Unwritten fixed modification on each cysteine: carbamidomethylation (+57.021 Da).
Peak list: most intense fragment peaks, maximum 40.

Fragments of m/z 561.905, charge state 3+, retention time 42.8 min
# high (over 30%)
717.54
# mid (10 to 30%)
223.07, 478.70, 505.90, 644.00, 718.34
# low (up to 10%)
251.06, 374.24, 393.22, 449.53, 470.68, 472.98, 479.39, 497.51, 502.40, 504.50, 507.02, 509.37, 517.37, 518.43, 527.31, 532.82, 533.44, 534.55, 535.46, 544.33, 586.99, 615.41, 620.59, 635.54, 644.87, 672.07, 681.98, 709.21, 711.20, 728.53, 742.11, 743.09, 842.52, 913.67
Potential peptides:
  SYFNCNYYYHPR: 90%
Mods: only the fixed ones
Molecular formula: C78H98N20O21S
Calculated mass: 1682.6936 Da
Cleavages seen: 3 of 11
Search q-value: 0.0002
From protein: Protein arginine N-methyltransferase 2 (RMT2, Q03305)
Protein's organism: Saccharomyces cerevisiae
Stretches of unproven order: S1-Y2, C5-R12
Marked peaks: y8^2+ 586.99, y9^2+ 644.00, y10^2+ 717.54, y10^3+ 478.70, b2 251.06, a2 223.07

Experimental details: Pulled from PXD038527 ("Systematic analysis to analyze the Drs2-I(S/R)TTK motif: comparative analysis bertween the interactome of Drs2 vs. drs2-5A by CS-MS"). Sample source (organism): Saccharomyces cerevisiae. Experimental condition: material: cells; treatment: DSSO crosslinking 2.5 mM; extract: GFP-Trap pull-down. Cleavage enzyme: trypsin. The peptide ions were fragmented by CID; the mass spectrometer was LTQ Orbitrap Velos. Fragment tolerance: 0.5 m/z.